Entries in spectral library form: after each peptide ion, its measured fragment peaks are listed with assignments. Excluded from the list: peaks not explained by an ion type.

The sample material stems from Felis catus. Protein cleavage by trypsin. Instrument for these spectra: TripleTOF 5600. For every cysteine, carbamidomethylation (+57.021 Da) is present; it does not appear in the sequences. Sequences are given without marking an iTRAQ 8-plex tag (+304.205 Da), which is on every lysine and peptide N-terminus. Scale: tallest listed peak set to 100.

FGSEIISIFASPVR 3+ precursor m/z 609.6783
[158.0927,10] (y1-NH3)
[169.1347,14] (internal-PV-CO)
[173.1292,18] (internal-IS-CO)
[175.1193,31] (y1)
[197.1295,14] (internal-PV)
[201.1226,10] (internal-IS)
[305.2102,13] (whole tag)
[354.2152,45] (y3-NH3)
[371.2436,16] (y3)
[441.2504,8] (y4-NH3)
[452.2740,25] (b1)
[458.2714,30] (y4)
[509.2972,18] (b2)
[529.3094,54] (y5)
[578.3206,14] (b3-H2O)
[596.3308,13] (b3)
[659.3618,8] (y6-NH3)
[676.3741,100] (y6)
[707.3547,12] (b4-H2O)
[725.3814,69] (b4)
[789.4506,18] (y7)
[810.4611,7] (a5)
[838.4722,52] (b5)
[876.4994,37] (y8)
[951.5326,7] (b6)
[989.5609,18] (y9)
[1020.5544,18] (b7-H2O)
Reliability: firm, 99%

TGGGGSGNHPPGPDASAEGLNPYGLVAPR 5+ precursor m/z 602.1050
[110.0708,14] (imm(H))
[131.0809,9] (internal-AS-CO)
[136.0750,15] (imm(Y))
[143.1175,16] (internal-GL-CO)
[159.0762,9] (internal-AS)
[171.1122,7] (internal-GL)
[175.1171,16] (y1)
[201.0838,7] (internal-AE)
[252.1327,8] (internal-PPG)
[255.1454,31] (y2-NH3)
[270.1797,14] (internal-GLV)
[272.1728,16] (y2)
[305.2111,7] (whole tag)
[326.1843,14] (y3-NH3)
[343.2070,17] (y3)
[442.2820,25] (y4)
[464.2114,36] (internal-PPGPD)
[555.3586,12] (y5)
[612.3824,100] (y6)
[775.4355,34] (y7)
[816.8802,12] (b16-H2O(2+))
[872.4962,71] (y8)
[892.4317,22] (b8)
[1001.4926,18] (a9)
[1029.4897,25] (b9)
[1280.6134,7] (b12)
[1492.6909,15] (b14)
[1563.7156,9] (b15)
[1650.7568,8] (b16)
[1721.8101,7] (b17)
[1907.8961,9] (b19)
Reliability: firm, 99%

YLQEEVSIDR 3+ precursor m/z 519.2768
[102.0538,6] (imm(E))
[136.0750,46] (imm(Y))
[158.0914,10] (y1-NH3)
[173.1284,12] (internal-SI-CO)
[175.1177,41] (y1)
[183.1128,5] (internal-SI-H2O)
[201.1234,7] (internal-SI)
[229.1164,4] (internal-EV)
[231.0962,7] (internal-EE-CO)
[241.0812,10] (internal-EE-H2O)
[258.1099,4] (internal-QE)
[259.0934,5] (internal-EE)
[273.1204,14] (y2-NH3)
[290.1464,8] (y2)
[305.2113,18] (whole tag)
[403.2360,5] (y3)
[440.2798,21] (a1)
[468.2751,100] (b1)
[490.2625,36] (y4)
[553.3600,9] (a2)
[581.3585,17] (b2)
[589.3284,28] (y5)
[700.3638,7] (y6-H2O)
[709.4107,7] (b3)
[718.3710,20] (y6)
[847.4259,19] (y7)
Reliability: firm, 99%

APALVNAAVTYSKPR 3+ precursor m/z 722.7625
[136.0760,19] (imm(Y))
[175.1201,16] (y1)
[255.1451,15] (y2-NH3)
[282.1786,33] (internal-PAL)
[348.2529,14] (a1)
[376.2501,78] (b1)
[544.3376,100] (b3)
[657.4199,50] (b4)
[704.4708,21] (y3)
[791.5043,23] (y4)
[1055.6155,60] (y6)
[1154.6772,43] (y7)
[1225.7223,44] (y8)
[1393.7853,14] (y10-NH3)
Reliability: firm, 99%